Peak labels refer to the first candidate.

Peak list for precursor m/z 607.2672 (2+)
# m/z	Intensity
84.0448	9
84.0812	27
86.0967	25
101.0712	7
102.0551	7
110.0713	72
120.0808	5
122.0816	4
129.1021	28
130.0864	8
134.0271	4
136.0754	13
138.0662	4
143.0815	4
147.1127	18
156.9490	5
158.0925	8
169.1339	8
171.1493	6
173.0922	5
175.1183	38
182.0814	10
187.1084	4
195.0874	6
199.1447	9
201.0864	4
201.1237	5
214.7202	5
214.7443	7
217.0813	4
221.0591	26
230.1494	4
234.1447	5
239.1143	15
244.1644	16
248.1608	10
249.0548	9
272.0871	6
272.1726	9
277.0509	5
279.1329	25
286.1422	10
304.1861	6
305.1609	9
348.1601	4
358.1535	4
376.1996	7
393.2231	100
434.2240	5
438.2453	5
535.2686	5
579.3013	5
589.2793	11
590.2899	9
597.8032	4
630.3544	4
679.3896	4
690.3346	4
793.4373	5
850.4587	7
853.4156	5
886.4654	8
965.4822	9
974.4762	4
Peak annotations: {"147.1127": "y1", "244.1644": "y2", "438.2453": "y4", "679.3896": "y7", "793.4373": "y9", "850.4587": "y10", "965.4822": "y11", "249.0548": "b2", "129.1021": "y1-18", "130.0864": "y1-17", "221.0591": "a2", "84.0812": "immonium K-17", "86.0967": "immonium L/I", "110.0713": "immonium H"}
Candidates:
#1 SC[Carboxymethyl]DGGGGALGHPK (90%)
PTMs: carboxymethylation on C2
Chemical formula: C48H76N16O19S
Calculated monoisotopic mass: 1212.5193 Da
Intensity explained: 36%
Bonds covered: 7 of 12
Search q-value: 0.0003
Termini: one end was not made by the enzyme

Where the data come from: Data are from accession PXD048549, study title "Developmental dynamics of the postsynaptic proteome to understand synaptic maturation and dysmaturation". Organisms in this study: Callithrix jacchus and Mus musculus. Recorded for this sample: health: normal; time: adult; extract: postsynaptic density fraction. Digested with trypsin. Spectra were acquired by HCD fragmentation; the instrument was Q Exactive HF-X.